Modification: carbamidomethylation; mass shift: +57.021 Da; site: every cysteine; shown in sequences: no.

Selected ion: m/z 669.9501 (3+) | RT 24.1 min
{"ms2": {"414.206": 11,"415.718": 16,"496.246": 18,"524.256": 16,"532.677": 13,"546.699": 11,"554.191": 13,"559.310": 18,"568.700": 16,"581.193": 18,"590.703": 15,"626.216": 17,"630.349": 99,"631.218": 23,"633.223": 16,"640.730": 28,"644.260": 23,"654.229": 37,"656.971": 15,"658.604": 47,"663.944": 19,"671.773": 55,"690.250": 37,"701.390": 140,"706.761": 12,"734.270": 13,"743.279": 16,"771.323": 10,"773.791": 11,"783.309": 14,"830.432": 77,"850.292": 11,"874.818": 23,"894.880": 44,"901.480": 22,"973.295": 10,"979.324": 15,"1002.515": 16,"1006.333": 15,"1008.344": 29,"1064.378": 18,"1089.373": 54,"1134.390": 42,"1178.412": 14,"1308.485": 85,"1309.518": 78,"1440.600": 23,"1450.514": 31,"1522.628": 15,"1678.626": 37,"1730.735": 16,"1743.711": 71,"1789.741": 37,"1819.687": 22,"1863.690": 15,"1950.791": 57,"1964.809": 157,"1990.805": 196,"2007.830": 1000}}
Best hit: GYGFVHYETAEAANNAIK + an iron(III) ion in place of three protons (+52.911 Da) (site open) (prob. 0.90)
Source protein: Polyadenylate-binding protein (PDIGIT_LOCUS3702, A0A9W4U8A2) | Residues: 179-196 | Species: Periconia digitata | Observed mass: 2006.828 Da
Ion assignments: 415.718: y8++; 524.256: b5+; 554.191: b9++; 559.310: y5+; 630.349: y6+; 654.229: b11++; 663.944: p-H2O+++; 701.390: y7+; 773.791: b14-NH3++; 830.432: y8+; 874.818: b16++; 901.480: y9+; 1002.515: y10+; 1006.333: b8+; 1089.373: b9-H2O+; 1178.412: b10+; 1730.735: y15+; 1950.791: y17+; 2007.830: p+

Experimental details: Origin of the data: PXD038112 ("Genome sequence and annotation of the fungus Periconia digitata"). The origin of the sample is Periconia digitata. Conditions of this sample: strain: Y3 (CNCM I-4278); material: mycelium. Digestion: trypsin. Instrument for these spectra: timsTOF Pro.